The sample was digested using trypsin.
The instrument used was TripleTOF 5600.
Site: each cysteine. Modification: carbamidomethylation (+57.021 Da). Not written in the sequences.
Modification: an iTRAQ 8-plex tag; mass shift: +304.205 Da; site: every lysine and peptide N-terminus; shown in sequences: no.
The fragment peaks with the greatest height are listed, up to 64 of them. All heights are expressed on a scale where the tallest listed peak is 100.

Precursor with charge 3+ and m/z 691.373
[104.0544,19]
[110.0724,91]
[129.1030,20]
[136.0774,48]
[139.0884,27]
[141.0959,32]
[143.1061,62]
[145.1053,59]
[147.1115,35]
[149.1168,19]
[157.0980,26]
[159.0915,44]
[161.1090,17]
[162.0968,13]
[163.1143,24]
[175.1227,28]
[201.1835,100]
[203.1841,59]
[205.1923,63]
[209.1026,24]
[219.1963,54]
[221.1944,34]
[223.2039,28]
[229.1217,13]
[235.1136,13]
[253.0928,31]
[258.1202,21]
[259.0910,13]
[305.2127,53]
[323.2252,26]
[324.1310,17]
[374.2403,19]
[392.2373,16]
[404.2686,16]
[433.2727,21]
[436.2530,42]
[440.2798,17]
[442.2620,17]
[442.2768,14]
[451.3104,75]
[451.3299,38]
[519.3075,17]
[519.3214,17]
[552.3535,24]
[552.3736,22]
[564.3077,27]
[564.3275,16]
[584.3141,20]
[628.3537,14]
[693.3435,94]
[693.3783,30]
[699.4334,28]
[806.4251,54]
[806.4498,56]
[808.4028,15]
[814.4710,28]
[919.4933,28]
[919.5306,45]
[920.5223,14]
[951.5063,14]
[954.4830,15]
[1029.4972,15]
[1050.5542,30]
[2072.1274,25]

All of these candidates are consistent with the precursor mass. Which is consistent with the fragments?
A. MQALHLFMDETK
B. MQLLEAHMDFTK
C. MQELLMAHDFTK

Candidate C. Matched b and y ions stand at 4 for A, 7 for B and 11 for C.

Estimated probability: 99%
Ions assigned:
104.0544 → imm(M)
110.0724 → imm(H)
305.2127 → cleaved tag
324.1310 → internal-AHD
436.2530 → b1
451.3104 → y1
552.3736 → y2
564.3077 → b2
693.3435 → b3
699.4334 → y3
806.4498 → b4
814.4710 → y4
919.5306 → b5
951.5063 → y5
1050.5542 → b6